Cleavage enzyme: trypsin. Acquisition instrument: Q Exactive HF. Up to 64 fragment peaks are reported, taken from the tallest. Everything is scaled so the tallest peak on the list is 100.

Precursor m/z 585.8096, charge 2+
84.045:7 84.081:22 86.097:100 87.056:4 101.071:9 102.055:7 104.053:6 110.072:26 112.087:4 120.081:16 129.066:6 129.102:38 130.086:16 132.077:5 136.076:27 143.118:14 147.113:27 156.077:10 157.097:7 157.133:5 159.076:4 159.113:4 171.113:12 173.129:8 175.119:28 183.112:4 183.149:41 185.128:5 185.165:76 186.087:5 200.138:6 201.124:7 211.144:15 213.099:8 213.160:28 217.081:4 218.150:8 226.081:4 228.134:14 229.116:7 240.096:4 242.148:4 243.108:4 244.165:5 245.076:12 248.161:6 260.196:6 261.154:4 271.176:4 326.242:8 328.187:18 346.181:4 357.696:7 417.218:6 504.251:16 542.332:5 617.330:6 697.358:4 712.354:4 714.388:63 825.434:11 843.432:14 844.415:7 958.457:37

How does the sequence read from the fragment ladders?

Charge 2+ and m/z 585.8096 put the neutral mass of the precursor at 1169.605 Da.

y series, read from the C-terminus, starting from water plus a proton (19.018):
y1 175.119: +156.101 = R
y3 346.181: +171.062 = a gap (could be G + N, in either order)
y4 417.218: +71.037 = A
y5 504.251: +87.033 = S
y6 617.330: +113.079 = L/I
y7 714.388: +97.058 = P
y8 843.432: +129.044 = E
y9 958.457: +115.025 = D
Subtract the last y ion from the whole peptide (MH+): 212.15 = a gap (could be L/I + V, in either order)

Beginning at a proton (1.007), read the b ions from the N-terminus:
b2 213.160: +212.153 = a gap (could be L/I + V, in either order)
b3 328.187: +115.027 = D
b ion 825.434: +497.247 = unidentified residues
From the last b ion to the whole peptide (MH+, less water): 327.17 = unidentified residues

Reading, N- to C-terminus: [212.153]DEPLSA[171.062]R (unresolved stretches are given as masses). I and L are not distinguished.

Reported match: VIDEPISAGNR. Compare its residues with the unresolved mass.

212.153 = VI (calculated 212.152)
171.062 = GN (calculated 171.064)
Total: 1169.604 Da calculated, 1169.605 Da from the precursor.

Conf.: 99%
Identified fragments: 84.045 = imm E-18; 86.097 = imm L/I; 87.056 = imm N; 101.071 = int AG-28; 102.055 = imm E; 112.087 = imm R-17; 129.066 = int AG; 159.076 = int SA; 173.129 = int IS-28; 175.119 = y1; 183.112 = int IS-18; 183.149 = int PI-28; 185.165 = a2; 201.124 = int IS; 211.144 = int PI; 213.160 = b2; 217.081 = int DE-28; 229.116 = int ID; 243.108 = int AGN; 245.076 = int DE; 328.187 = b3; 346.181 = y3; 357.696 = y7(2+); 417.218 = y4; 504.251 = y5; 617.330 = y6; 697.358 = y7-17; 714.388 = y7; 825.434 = b8; 843.432 = y8; 958.457 = y9